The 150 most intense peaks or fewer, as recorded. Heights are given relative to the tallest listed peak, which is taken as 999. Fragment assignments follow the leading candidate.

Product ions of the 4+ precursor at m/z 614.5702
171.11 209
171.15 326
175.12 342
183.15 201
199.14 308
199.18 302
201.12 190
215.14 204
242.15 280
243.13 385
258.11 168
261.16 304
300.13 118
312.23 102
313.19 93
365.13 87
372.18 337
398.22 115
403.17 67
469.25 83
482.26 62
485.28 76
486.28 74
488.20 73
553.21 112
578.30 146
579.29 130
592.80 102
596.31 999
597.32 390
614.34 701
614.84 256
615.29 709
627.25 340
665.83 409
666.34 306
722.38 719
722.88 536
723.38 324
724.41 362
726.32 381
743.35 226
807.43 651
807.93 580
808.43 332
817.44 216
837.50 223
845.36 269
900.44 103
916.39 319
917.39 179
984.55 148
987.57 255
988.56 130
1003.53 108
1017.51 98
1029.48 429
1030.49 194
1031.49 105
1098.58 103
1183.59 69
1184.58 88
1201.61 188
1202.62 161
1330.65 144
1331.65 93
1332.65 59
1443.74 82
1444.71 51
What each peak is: 261.16 is y2+, 398.22 is y3+, 596.31 is y5+, 724.41 is y6+, 837.50 is y7+, 1201.61 is y10+, 1330.65 is y11+, 665.83 is y11++, 1443.74 is y12+, 722.38 is y12++, 807.43 is y14++, 300.13 is b3+, 488.20 is b5+, 743.35 is b8+, 578.30 is y5-H2O+, 579.29 is y5-NH3+, 1183.59 is y10-H2O+, 1184.58 is y10-NH3+, 592.80 is y10-NH3++, 627.25 is b7-NH3+, 726.32 is b8-NH3+, 171.11 is GI internal, 171.15 is VV-CO internal, 199.14 is VV internal, 215.14 is IE-CO internal, 243.13 is IE internal, 313.19 is GVGV internal, 365.13 is CNF internal, 597.32 is y5+ isotope, 666.34 is y11++ isotope, 722.88 is y12++ isotope, 723.38 is y12++ 2nd isotope, 807.93 is y14++ isotope, 808.43 is y14++ 2nd isotope, 1202.62 is y10+ isotope, 1331.65 is y11+ isotope, 1332.65 is y11+ 2nd isotope
Top hit: ANNMGVGVVGIIECNFLKPTHNK 99%
Modifications: none
Mass error: +0.2 ppm
Intensity explained: 60%
Bonds covered: 12 of 22
Precursor neutral mass: 2454.252 Da

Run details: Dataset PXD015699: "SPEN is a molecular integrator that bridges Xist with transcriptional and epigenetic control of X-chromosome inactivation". The sample under study is from Mus musculus. Recorded for this sample: material: nuclear extract; extract: GFP-trap immunoprecipitate. Proteins were cut into peptides with trypsin. Mass spectrometer: Q Exactive HF-X. Fragmentation method: HCD.